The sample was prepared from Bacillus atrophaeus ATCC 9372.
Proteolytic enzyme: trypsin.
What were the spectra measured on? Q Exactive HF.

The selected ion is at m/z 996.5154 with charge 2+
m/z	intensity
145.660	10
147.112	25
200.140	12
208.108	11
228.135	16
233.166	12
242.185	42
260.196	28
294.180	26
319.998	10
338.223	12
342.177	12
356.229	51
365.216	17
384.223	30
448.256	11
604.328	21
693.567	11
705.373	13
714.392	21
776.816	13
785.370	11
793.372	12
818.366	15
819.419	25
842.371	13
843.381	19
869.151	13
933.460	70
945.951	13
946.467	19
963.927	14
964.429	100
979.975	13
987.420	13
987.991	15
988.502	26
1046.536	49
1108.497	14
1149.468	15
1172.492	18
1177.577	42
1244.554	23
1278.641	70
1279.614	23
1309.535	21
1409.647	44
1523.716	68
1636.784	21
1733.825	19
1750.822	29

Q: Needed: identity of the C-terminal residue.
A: Lysine, written K.

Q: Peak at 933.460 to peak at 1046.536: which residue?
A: Gap of 113.076 observed, consistent with residue mass 113.084 for leucine or isoleucine (L/I).

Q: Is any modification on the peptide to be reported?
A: No modifications to list.

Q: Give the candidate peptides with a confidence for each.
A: LKNINMTMINNTNTELK, probability 99%

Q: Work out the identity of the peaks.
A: y8 at 933.46; y11 at 1278.64; y13 at 1523.72; b3 at 356.23; y9 at 1046.54; b2 at 242.19; y10 at 1177.58; y15 at 1750.82; y2 at 260.20; y7 at 819.42; y1 at 147.11; y5 at 604.33; b6 at 714.39; y14 at 1636.78; b8 at 946.47; y15-NH3 at 1733.83; internal NI at 228.14; prec-NH3++ at 987.99; y6 at 705.37; internal NIN at 342.18; b3-H2O at 338.22; internal NI-CO at 200.14

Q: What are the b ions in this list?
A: b2, b3, b6 and b8.

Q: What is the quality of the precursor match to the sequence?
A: With a calculated m/z of 996.5163, the error comes to -0.9 ppm.